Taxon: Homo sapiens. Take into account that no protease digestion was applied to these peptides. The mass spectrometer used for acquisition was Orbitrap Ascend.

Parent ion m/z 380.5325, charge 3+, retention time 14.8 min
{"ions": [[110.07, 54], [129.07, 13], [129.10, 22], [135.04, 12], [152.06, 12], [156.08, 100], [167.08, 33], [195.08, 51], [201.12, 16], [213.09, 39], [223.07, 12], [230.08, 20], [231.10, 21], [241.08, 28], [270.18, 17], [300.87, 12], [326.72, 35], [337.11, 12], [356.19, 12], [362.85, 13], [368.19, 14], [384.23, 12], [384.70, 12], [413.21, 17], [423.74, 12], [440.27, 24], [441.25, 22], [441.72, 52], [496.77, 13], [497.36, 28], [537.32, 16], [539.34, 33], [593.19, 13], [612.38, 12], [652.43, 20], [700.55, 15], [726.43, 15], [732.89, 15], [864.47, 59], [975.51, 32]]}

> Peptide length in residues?
Residues: 9.

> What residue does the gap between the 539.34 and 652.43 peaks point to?
Between the peaks lies a gap of 113.09, matching leucine or isoleucine (L/I), for which the residue mass is 113.08.

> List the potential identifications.
EENDLVRKH
Estimated confidence: 99%

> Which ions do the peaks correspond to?
110.07 is imm(H); 156.08 is y1; 230.08 is internal ND; 231.10 is a2; 241.08 is b2-H2O; 270.18 is y4++; 326.72 is y5++; 384.23 is y6++; 440.27 is y3; 441.25 is y7++; 496.77 is y8-H2O++; 497.36 is internal LVRK; 539.34 is y4; 652.43 is y5; 864.47 is y7-NH3

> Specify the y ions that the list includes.
y1, y3, y4, y5, y6 and y7.

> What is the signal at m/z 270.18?
mz=270.18; ion=y4++; description=the last 4 residues (VRKH), charge 2+

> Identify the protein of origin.
Disco-interacting protein 2 homolog B (DIP2B, Q9P265), residues 980 to 988.